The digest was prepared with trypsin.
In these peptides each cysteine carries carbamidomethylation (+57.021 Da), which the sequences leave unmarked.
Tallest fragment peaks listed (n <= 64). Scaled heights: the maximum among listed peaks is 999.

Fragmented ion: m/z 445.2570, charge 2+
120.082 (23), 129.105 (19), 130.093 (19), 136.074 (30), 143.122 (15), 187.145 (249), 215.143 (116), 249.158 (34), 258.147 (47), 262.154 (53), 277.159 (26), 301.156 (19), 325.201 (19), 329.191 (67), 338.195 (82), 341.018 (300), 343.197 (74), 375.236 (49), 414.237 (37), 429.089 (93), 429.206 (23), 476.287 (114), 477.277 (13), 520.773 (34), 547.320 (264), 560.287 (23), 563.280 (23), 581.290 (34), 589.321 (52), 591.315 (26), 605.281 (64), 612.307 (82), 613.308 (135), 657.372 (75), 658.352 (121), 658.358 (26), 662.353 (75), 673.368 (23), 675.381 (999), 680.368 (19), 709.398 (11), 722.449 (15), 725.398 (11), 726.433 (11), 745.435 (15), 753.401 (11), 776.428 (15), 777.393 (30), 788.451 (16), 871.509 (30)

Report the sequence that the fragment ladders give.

Precursor: m/z 445.2570; charge: 2+; neutral mass: 888.499 Da.

y ladder (C-terminus first), start = water + proton (19.018):
y2 262.154: +243.136 = a gap that fits D + K, or R + S (order open)
y3 375.236: +113.082 = L/I
y4 476.287: +101.051 = T
y5 547.320: +71.033 = A
y6 675.381: +128.061 = Q
y7 788.451: +113.070 = L/I
From the final y ion to the whole peptide (MH+): 101.06 = T

Reading the b ions from the N-terminus, with a proton (1.007) as the start:
b2 215.143: +214.136 = a gap that fits L/I + T (order open)
b3 343.197: +128.054 = Q
b4 414.237: +71.040 = A

That gives TLQATL<243.136>; these steps do not settle the rest. Mass does not tell L from I, so L stands for either.

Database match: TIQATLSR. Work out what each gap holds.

The gap of 243.136 is SR, calculated 243.133.
The whole peptide comes to 888.503 Da, against 888.499 measured.

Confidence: 99%
Fragment ions:
187.145  a2
215.143  b2
262.154  y2
301.156  int(QAT)
329.191  y6-H2O^2+
338.195  y6^2+
343.197  b3
375.236  y3
414.237  b4
476.287  y4
547.320  y5
657.372  y6-H2O
658.352  y6-NH3
675.381  y6
788.451  y7